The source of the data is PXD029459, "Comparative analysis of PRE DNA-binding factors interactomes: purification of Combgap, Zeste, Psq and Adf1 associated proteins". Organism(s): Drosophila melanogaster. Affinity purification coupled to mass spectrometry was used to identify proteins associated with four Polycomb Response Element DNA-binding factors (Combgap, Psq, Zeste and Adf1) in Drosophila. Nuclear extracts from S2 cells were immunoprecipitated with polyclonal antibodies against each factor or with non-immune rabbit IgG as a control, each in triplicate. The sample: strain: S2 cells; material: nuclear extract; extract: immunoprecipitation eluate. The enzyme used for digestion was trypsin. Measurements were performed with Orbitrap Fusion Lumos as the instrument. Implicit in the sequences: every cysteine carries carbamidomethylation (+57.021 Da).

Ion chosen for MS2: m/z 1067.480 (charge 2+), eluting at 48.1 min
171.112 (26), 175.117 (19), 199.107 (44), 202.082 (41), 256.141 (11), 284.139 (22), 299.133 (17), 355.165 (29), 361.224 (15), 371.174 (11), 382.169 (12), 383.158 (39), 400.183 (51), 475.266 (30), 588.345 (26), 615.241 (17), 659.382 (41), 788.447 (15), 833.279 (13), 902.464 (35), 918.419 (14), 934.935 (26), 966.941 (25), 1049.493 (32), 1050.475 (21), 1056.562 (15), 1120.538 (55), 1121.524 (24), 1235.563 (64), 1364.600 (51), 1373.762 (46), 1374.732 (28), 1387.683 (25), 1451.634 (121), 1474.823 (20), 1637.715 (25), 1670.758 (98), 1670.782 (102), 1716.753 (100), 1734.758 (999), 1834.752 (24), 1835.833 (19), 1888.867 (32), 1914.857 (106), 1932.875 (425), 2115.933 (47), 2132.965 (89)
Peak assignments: 171.112 = int. PT-CO; 175.117 = y1+; 199.107 = int. PT; 202.082 = b2+; 256.141 = int. PW-CO; 284.139 = int. PW; 299.133 = b3+; 361.224 = y3+; 382.169 = b4-H2O+; 383.158 = b4-NH3+; 400.183 = b4+; 475.266 = y4+; 588.345 = y5+; 615.241 = int. PWSED; 659.382 = y6+; 902.464 = y8+; 918.419 = y16++; 934.935 = y17-CH4SO++; 966.941 = y17++; 1049.493 = y9+; 1120.538 = y10+; 1235.563 = y11+; 1364.600 = y12+; 1451.634 = y13+; 1637.715 = y14+; 1670.782 = y15-CH4SO+; 1716.753 = y15-H2O+; 1734.758 = y15+; 1835.833 = y16+; 1914.857 = y17-H2O+; 1932.875 = y17+
Putative peptide: SNPTPWSEDAM(ox)NEALNSVR 99%
Modified residues: oxidation on M11
Chemical formula: C88H136N26O34S
Calculated monoisotopic mass: 2132.9433 Da
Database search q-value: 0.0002
Neutral mass: 2132.945 Da